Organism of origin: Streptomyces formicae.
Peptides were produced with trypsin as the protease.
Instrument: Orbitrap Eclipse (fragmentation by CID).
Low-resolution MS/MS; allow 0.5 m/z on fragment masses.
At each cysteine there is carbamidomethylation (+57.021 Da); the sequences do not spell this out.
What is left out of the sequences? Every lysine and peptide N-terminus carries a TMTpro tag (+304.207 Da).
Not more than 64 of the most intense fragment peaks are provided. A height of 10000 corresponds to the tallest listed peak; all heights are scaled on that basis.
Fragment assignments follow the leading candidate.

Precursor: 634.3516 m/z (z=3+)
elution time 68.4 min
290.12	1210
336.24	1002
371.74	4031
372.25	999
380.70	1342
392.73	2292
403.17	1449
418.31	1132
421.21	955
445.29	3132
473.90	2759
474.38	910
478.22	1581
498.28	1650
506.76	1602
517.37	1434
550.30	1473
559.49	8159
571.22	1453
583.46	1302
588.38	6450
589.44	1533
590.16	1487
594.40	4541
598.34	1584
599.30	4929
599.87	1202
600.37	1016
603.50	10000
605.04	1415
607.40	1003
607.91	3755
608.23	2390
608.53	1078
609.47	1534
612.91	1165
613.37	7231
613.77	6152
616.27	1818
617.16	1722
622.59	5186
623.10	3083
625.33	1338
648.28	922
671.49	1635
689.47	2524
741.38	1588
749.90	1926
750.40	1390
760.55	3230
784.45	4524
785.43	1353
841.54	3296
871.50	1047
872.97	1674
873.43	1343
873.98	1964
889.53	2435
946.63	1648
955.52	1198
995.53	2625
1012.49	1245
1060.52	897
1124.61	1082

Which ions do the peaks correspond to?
{"290.12": "y2", "403.17": "y3", "474.38": "y4", "784.45": "y7", "392.73": "y7^2", "841.54": "y8", "421.21": "y8^2", "955.52": "y9", "478.22": "y9^2", "1012.49": "y10", "506.76": "y10^2", "418.31": "b1", "517.37": "b2", "689.47": "b4", "760.55": "b5", "889.53": "b6", "445.29": "b6^2", "946.63": "b7", "1060.52": "b8", "559.49": "b9^2", "607.91": "b10^2", "749.90": "b13^2", "995.53": "y10-NH3", "671.49": "b4-H2O", "871.50": "b6-H2O", "550.30": "b9-H2O^2", "571.22": "y11^2 or y5-NH3", "588.38": "y5 or b3", "785.43": "y7 isotope"}

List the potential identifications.
IVATAEGNGPVNALDR
Reliability: high, 99%

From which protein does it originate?
Citramalate synthase (J4032_07955, A0ABY3WFY2), residues 437 to 452 (not unique: other genes encoding it, 1).

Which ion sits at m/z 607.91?
m/z 607.91 corresponds to b10^2, i.e. the first 10 residues (IVATAEGNGP), charge 2+.

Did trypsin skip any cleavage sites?
None present.

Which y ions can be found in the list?
y2, y3, y4, y7, y8, y9 and y10.